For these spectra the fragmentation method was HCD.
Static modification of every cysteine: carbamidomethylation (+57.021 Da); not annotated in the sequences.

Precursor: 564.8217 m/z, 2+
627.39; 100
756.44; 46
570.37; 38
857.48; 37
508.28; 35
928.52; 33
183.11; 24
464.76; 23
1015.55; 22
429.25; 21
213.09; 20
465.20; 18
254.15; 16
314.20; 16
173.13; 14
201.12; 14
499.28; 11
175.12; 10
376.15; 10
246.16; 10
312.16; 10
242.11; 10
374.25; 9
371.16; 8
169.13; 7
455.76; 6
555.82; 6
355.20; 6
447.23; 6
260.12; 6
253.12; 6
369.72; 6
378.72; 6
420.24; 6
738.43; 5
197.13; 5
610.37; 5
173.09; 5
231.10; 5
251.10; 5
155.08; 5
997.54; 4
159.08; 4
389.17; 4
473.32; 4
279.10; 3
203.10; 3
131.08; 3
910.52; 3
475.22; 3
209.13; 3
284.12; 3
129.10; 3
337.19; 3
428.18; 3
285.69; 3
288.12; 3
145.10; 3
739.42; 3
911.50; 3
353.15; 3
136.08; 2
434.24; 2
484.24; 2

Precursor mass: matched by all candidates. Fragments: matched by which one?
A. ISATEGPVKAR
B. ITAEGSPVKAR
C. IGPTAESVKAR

Result: A, ISATEGPVKAR. In terms of matched b and y ions, the counts are 17 for A, 8 for B and 6 for C.

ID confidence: 99%
Fragment matches:
131.08,internal SA-CO
145.10,internal AT-CO
155.08,internal GP
159.08,internal SA
169.13,internal PV-CO
173.09,internal AT
173.13,a2
175.12,y1
183.11,b2-H2O
197.13,internal PV
201.12,b2
203.10,internal TE-CO
213.09,internal TE-H2O
231.10,internal TE
242.11,internal SAT-H2O
246.16,y2
254.15,b3-H2O
260.12,internal SAT
284.12,internal EGP
285.69,y5(2+)
288.12,internal TEG
314.20,y6(2+)
355.20,b4-H2O
369.72,y7-H2O(2+)
374.25,y3
378.72,y7(2+)
389.17,internal SATE
420.24,y8-H2O(2+)
429.25,y8(2+)
455.76,y9-H2O(2+)
464.76,y9(2+)
473.32,y4
484.24,b5-H2O
499.28,y10-H2O(2+)
508.28,y10(2+)
555.82,p-H2O(2+)
570.37,y5
610.37,y6-NH3
627.39,y6
738.43,y7-H2O
739.42,y7-NH3
756.44,y7
857.48,y8
910.52,y9-H2O
911.50,y9-NH3
928.52,y9
997.54,y10-H2O
1015.55,y10